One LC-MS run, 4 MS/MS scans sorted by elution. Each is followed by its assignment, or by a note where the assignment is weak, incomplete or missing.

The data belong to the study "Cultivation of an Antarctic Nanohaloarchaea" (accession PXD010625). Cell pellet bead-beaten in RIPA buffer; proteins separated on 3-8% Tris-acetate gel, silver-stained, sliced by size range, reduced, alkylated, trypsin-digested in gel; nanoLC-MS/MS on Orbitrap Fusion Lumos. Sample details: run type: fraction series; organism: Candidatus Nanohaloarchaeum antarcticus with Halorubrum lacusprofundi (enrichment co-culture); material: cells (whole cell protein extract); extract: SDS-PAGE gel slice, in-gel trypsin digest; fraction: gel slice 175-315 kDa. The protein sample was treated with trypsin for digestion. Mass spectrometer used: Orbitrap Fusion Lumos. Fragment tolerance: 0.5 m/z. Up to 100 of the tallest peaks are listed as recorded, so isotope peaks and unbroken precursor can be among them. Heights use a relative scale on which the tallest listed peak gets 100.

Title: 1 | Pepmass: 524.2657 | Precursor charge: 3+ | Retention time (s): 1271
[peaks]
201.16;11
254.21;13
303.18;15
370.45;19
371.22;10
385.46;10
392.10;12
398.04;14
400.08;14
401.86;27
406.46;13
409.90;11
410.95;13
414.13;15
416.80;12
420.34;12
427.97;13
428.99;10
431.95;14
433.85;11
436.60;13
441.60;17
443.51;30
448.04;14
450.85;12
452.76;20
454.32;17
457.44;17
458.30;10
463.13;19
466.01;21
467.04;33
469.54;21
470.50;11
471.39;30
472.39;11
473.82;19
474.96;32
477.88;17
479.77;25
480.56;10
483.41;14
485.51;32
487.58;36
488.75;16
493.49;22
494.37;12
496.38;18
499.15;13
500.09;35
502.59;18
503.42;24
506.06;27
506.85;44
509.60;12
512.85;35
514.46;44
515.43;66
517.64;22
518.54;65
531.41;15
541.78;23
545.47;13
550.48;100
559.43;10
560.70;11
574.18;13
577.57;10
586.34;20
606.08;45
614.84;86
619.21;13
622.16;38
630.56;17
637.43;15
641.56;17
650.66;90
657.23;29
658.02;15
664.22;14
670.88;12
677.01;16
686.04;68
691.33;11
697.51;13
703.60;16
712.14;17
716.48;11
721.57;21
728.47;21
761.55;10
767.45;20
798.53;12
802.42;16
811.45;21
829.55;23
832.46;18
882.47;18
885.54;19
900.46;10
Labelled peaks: 303.18 is y2, 503.42 is y4, 697.51 is y5, 798.53 is y6, 885.54 is y7, 443.51 is y7^2+, 500.09 is y8^2+, 550.48 is y9^2+, 614.84 is y10^2+, 650.66 is y11^2+, 686.04 is y12^2+, 721.57 is y13^2+, 201.16 is b2, 518.54 is parent-H2O^3+
Potential peptides:
1. EAAAETLSTH[Carbamidomethyl]AEKR: 60%
2. EAAAETLSTHAE[Carbamidomethyl]KR: 15%
3. something else: 25%
The doubt is over which residue is modified.
Neutral mass: 1569.775 Da

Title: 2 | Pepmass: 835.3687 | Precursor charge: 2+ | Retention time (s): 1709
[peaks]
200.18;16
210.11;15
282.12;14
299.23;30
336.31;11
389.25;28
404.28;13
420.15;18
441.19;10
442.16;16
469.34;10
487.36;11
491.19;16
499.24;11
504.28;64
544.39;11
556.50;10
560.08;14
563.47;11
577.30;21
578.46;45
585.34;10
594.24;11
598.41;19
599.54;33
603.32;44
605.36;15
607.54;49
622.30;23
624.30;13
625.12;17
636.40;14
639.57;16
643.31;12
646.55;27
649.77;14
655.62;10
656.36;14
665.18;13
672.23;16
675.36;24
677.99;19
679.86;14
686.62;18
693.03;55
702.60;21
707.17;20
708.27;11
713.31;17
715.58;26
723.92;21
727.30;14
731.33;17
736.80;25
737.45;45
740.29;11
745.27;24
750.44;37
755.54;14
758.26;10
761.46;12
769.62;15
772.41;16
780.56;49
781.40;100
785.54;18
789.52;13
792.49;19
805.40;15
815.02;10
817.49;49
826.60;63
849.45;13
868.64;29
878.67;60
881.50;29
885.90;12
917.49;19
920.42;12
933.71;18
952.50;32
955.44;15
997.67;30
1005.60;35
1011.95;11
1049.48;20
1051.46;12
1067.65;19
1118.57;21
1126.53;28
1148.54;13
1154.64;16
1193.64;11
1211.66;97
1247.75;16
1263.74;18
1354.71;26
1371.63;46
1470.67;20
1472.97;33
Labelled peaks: 389.25 is y4, 504.28 is y5, 750.44 is y7, 881.50 is y8, 952.50 is y9, 1154.64 is y11, 1211.66 is y12, 1371.63 is y13, 1470.67 is y14, 200.18 is b2, 299.23 is b3, 789.52 is b8, 920.42 is b9, 282.12 is b3-NH3, 442.16 is b4-NH3, 499.24 is b5-NH3, 1148.54 is b11-H2O, 441.19 is b4-H2O or y8^2+, 585.34 is b6-H2O or y6-H2O, 603.32 is y6 or b6, 1049.48 is b10-H2O or y10-H2O, 826.60 is parent-H2O^2+
Potential peptides:
1. QAVC[Carbamidomethyl]GSDAMFVN[Deamidated]GGQK: 95%
Calculated mass: 1668.7236 Da | Neutral mass: 1668.723 Da | Order taken from the database: Q1-A2, S6-D7, F10-V11, G13-K16

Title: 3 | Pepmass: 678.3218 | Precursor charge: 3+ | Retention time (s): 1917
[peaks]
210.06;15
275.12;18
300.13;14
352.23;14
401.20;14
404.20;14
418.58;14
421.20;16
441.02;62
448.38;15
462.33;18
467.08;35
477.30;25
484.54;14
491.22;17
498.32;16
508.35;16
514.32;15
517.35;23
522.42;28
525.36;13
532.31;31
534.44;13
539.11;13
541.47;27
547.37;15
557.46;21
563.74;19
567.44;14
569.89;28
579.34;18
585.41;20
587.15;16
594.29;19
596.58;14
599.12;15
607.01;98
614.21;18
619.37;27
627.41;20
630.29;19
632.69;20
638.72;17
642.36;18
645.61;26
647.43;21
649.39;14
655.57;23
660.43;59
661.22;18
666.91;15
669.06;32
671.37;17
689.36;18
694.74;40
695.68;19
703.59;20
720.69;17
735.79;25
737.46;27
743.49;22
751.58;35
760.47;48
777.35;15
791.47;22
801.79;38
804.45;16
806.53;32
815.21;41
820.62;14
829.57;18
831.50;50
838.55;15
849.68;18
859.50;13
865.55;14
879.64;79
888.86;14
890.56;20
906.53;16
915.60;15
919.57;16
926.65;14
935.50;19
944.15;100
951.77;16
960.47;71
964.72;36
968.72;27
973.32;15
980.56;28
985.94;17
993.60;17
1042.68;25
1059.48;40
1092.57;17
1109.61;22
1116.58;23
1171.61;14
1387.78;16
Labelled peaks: 517.35 is y4, 703.59 is y5, 760.47 is y6, 831.50 is y7, 960.47 is y8, 1059.48 is y9, 594.29 is y10^2+, 1387.78 is y12, 694.74 is y12^2+, 815.21 is y14^2+, 879.64 is y15^2+, 275.12 is b2, 404.20 is b3, 532.31 is b4, 514.32 is b4-H2O, 627.41 is b5-H2O
Potential peptides:
1. NC[Carbamidomethyl]EQLAEKVEAGWEVNR picked at isotope +1: 99%
Calculated mass: 2030.9480 Da | Neutral mass: 2031.944 Da (M+1 peak) | Order taken from the database: N1-C2, A6-E7, E14-R17

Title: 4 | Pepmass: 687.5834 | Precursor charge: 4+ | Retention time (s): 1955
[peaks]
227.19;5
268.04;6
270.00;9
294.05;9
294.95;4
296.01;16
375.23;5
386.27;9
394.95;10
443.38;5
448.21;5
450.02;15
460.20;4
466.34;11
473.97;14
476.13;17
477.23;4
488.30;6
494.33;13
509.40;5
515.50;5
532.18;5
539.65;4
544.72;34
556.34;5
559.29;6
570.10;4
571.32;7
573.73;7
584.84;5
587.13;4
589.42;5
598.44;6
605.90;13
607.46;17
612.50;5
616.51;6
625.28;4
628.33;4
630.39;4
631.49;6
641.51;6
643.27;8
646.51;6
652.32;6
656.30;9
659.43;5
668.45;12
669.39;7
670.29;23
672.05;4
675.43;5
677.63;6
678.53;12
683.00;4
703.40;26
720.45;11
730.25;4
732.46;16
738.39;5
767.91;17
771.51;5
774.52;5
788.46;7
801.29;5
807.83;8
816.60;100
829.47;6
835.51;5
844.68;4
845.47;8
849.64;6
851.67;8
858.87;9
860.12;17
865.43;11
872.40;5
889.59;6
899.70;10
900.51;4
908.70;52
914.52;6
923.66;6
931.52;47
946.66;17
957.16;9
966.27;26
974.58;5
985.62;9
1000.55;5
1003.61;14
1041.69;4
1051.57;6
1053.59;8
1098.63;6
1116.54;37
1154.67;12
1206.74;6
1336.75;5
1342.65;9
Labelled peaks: 845.47 is y7, 974.58 is y8, 1206.74 is y10, 668.45 is y11^2+, 732.46 is y12^2+, 767.91 is y13^2+, 544.72 is y14^3+, 860.12 is y15^2+, 908.70 is y16^2+, 966.27 is y17^2+, 646.51 is b5, 703.40 is b6, 931.52 is b8, 466.34 is b8^2+, 559.29 is y5-NH3, 899.70 is y16-H2O^2+, 957.16 is y17-H2O^2+, 628.33 is b5-H2O, 914.52 is b8-NH3, 816.60 is y14^2+ or b7
Potential peptides:
1. FLRDNGIDPSPAQETMERLENEGK picked at isotope +1: 98%
Calculated mass: 2745.3028 Da | Neutral mass: 2746.304 Da (M+1 peak) | Order taken from the database: F1-N5, T15-M16, R18-K24